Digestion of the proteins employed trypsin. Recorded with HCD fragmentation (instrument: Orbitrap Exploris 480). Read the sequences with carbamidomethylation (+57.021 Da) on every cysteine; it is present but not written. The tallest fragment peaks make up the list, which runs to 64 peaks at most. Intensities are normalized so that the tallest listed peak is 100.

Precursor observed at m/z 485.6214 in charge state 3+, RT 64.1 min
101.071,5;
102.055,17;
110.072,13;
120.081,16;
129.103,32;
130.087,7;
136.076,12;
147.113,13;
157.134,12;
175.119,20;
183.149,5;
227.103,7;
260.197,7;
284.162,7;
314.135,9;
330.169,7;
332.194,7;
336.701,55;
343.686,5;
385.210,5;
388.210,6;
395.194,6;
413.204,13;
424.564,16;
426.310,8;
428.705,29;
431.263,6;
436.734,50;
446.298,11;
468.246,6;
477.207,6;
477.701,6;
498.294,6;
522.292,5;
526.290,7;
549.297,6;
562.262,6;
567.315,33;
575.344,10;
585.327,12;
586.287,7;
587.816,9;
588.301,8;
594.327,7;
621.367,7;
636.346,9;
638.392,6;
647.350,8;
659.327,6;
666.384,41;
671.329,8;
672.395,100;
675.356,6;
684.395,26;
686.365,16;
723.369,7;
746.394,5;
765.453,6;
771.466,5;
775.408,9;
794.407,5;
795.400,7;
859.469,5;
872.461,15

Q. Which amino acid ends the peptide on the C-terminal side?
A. K, that is, lysine.

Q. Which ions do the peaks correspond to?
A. 147.113 (y1 +K), 260.197 (y2 +L), 446.298 (y4 +SV), 575.344 (y5 +E), 672.395 (y6 +P), 336.701 (y6 2+), 771.466 (y7 +V), 585.327 (b5), 684.395 (b6 +V), 129.103 (y1-H2O), 130.087 (y1-NH3), 468.246 (b4-H2O), 567.315 (b5-H2O), 284.162 (b5-H2O 2+), 666.384 (b6-H2O), 765.453 (b7-H2O), 102.055 (a1), 330.169 (a3), 227.103 (internal PE), 314.135 (internal PES), 413.204 (internal VPES), 426.310 (internal VKVV), 526.290 (internal PESVL)

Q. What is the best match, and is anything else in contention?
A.
#1 EEVKVVVPESVLK: 99%

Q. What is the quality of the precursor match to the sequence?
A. The error is +2.2 ppm relative to the theoretical m/z of 485.6203.

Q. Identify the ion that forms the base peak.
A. Ion y6 is the peak at m/z 672.395: the last 6 residues (PESVLK), charge 1+.

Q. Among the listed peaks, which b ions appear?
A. b5 and b6.